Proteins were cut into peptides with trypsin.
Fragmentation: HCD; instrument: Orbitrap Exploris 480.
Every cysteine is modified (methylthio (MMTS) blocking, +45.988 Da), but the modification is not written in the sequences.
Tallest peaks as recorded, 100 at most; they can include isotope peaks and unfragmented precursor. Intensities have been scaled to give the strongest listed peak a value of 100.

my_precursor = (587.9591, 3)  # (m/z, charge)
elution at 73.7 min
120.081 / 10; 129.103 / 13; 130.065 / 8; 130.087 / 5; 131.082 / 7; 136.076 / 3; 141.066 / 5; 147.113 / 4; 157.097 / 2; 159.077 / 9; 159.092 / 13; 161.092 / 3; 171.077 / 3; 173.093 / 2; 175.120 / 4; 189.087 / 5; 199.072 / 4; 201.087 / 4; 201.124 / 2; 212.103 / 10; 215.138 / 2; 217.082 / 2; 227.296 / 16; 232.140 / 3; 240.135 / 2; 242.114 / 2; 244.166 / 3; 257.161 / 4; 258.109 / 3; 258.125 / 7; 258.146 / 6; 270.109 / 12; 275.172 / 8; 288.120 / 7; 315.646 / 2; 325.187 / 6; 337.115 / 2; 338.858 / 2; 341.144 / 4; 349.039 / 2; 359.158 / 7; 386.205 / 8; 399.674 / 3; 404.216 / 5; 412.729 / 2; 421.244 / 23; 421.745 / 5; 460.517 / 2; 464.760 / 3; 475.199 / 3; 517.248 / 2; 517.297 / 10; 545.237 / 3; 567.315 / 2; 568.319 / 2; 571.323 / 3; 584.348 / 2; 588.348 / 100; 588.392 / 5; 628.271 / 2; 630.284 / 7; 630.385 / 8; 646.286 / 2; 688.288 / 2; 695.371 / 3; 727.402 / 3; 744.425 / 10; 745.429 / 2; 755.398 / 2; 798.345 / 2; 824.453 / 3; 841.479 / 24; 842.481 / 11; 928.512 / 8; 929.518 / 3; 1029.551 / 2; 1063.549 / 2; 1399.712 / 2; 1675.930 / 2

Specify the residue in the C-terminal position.
Lysine [K].

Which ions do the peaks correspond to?
y1 +K at 147.113, y2 +Q at 275.172, y3 +E at 404.216, y4 +L at 517.297, y5 +L at 630.385, y6 +N at 744.425, y7 +P at 841.479, y7(2+) at 421.244, y8 +S at 928.512, y8(2+) at 464.760, y9 +T at 1029.551, b2 +AS at 159.077, b3 +E at 288.120, b4 +A at 359.158, b5 +W at 545.237, b6 +T at 646.286, y1-H2O at 129.103, y1-NH3 at 130.087, y2-H2O at 257.161, y2-NH3 at 258.146, y3-H2O at 386.205, y6-NH3 at 727.402, y7-NH3 at 824.453, y7-NH3(2+) at 412.729, b2-H2O at 141.066, b3-H2O at 270.109, b4-H2O at 341.144, b6-H2O at 628.271, a2 at 131.082, internal TS-CO at 161.092, internal TS-H2O at 171.077, internal EA-CO at 173.093, internal TS at 189.087, internal SE-H2O at 199.072, internal EA at 201.087, internal PN at 212.103, internal SE at 217.082, internal EQ at 258.109, internal AW at 258.125, internal PNL at 325.187, internal PNLLE at 567.315, internal PNLLEQ at 695.371, W immonium at 159.092, y7(2+) isotope at 421.745, internal PNLLE isotope at 568.319, y6 isotope at 745.429, y7 isotope at 842.481, y8 isotope at 929.518

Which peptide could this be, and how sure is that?
ASEAWTSTSPNLLEQK
Probability correct: 0.99
Runners-up: none found

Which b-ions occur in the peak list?
b2, b3, b4, b5 and b6.